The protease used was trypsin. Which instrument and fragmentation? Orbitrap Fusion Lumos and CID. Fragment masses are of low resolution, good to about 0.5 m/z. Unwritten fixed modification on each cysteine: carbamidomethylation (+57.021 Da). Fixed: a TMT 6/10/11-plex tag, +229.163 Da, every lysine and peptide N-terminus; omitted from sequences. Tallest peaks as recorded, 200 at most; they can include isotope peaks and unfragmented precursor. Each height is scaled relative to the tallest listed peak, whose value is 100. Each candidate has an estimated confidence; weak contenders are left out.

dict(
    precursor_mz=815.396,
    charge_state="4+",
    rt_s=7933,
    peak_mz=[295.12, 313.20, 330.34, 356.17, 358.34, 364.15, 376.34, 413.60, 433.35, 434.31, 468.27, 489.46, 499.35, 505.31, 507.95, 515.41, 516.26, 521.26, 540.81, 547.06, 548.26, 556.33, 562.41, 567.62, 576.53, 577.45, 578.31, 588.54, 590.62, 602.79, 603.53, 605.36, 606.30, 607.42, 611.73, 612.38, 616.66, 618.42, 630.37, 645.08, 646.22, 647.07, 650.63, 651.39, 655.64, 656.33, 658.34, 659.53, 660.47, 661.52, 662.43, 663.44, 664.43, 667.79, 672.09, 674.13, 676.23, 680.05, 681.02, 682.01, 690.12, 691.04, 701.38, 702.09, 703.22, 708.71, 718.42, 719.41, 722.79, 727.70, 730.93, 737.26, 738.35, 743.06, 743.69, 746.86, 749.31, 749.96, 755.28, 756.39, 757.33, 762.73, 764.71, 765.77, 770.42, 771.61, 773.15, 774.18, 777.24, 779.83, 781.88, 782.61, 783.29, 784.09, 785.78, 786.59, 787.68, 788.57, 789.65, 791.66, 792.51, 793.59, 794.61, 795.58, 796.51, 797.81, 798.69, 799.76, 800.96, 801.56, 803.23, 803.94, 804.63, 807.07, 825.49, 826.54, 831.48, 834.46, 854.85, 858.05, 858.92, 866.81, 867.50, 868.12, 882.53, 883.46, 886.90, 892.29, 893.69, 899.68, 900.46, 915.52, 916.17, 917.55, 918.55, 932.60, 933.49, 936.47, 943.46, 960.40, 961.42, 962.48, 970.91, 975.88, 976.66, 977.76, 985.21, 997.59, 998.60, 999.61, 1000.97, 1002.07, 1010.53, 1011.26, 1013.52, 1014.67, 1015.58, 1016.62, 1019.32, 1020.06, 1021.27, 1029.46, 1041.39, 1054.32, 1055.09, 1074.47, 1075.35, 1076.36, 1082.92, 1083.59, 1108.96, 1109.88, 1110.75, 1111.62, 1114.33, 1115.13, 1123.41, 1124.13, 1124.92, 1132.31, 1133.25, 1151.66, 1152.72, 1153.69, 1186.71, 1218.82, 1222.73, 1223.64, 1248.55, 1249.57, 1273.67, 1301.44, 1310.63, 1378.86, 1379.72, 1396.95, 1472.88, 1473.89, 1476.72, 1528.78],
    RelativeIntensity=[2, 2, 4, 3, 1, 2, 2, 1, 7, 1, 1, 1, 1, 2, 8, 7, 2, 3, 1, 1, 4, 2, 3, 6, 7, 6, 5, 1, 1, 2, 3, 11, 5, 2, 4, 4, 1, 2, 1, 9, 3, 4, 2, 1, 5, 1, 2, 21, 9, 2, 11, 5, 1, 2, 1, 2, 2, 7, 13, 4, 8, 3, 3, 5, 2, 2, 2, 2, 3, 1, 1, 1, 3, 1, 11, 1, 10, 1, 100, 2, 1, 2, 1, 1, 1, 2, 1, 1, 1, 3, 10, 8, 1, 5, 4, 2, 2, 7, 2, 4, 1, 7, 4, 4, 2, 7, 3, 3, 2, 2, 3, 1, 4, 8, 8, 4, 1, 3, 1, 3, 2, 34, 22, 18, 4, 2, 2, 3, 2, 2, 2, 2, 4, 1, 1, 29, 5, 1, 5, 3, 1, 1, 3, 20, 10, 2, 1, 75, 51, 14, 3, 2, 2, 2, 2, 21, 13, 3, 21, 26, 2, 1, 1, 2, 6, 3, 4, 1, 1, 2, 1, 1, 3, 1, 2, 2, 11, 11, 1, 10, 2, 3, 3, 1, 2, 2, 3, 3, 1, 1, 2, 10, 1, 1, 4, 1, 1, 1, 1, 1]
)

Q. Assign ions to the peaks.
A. 433.35 y2 +GK, 562.41 y3 +E, 659.53 y4 +P, 788.57 y5 +E, 1014.67 y7 +PE, 1151.66 y8 +H, 975.88 y15 2+, 1019.32 y16 2+ +S, 515.41 b3 +LGD, 662.43 b4 +F, 825.49 b5 +Y, 882.53 b6 +G, 997.59 b7 +D, 1222.73 b9 +PQ, 1123.41 b18 2+, 867.50 b21 3+ +PEE, 645.08 y9 2+ or y15-H2O 3+, 866.81 y13 2+ or y21 3+, 434.31 y2 13C, 516.26 b3 13C, 660.47 y4 13C, 663.44 b4 13C, 789.65 y5 13C, 826.54 b5 13C, 883.46 b6 13C, 998.60 b7 13C, 1015.58 y7 13C, 1152.72 y8 13C, 1223.64 b9 13C

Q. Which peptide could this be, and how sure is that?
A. LGDFYGDPQSSMLGCLHHPEEPEGK [99%]

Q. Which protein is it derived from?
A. Break repair meiotic recombinase recruitment factor 1 (BRME1, Q0VDD7), residues 25 to 49.